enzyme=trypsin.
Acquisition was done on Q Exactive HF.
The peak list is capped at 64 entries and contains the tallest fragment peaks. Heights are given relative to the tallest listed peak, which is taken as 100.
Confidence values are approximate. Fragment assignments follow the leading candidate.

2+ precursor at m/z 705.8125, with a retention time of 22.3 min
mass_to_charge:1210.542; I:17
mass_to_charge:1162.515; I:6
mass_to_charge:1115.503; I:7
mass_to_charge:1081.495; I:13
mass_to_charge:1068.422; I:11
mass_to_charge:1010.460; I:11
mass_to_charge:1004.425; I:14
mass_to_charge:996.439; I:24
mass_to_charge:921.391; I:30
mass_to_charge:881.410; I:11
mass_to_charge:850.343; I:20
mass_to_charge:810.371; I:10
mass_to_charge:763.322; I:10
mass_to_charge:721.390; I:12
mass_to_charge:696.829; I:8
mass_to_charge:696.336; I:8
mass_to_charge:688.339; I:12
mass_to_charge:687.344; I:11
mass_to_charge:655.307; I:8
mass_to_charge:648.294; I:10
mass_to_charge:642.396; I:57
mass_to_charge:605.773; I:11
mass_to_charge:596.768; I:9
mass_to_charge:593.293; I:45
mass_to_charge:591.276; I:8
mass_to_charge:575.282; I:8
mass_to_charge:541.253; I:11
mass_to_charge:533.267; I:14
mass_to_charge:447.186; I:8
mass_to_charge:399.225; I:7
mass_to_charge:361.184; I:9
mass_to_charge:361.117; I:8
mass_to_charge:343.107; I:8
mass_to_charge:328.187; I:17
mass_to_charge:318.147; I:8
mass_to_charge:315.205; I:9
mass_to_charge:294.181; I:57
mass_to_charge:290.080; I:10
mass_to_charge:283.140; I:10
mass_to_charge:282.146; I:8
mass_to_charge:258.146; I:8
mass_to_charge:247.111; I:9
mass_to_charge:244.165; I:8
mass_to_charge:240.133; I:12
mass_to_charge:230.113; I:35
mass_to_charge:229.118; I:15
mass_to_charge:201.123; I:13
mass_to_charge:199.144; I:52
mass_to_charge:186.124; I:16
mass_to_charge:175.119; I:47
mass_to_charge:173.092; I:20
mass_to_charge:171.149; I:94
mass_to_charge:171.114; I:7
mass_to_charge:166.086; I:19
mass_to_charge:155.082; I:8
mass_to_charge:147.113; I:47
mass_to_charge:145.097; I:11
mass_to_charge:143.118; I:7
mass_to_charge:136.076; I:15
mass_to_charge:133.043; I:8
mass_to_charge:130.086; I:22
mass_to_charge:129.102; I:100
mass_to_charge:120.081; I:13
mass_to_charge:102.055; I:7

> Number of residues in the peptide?
It contains 14 residues.

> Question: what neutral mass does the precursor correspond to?
It comes to 1409.610 Da, via (m/z − 1.00728) × 2.

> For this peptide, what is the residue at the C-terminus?
Arginine, symbol R.

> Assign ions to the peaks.
y1 +R at 175.119 | y3 +AD at 361.184 | y5 +AT at 533.267 | y8 +SDD at 850.343 | y9 +A at 921.391 | y10 +M[Oxidation] at 1068.422 | b2 +TA at 173.092 | b3 +G at 230.113 | b7 at 648.294 | b8 +D at 763.322 | y10-64 at 1004.425 | b2-18 at 155.082 | a2 at 145.097

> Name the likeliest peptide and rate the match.
TAGLM[Oxidation]ASDDATADR
Certainty: 99%

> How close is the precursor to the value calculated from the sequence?
Calculated m/z: 705.8119; error: +0.8 ppm.

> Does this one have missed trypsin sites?
Zero.

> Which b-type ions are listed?
b2, b3, b7 and b8.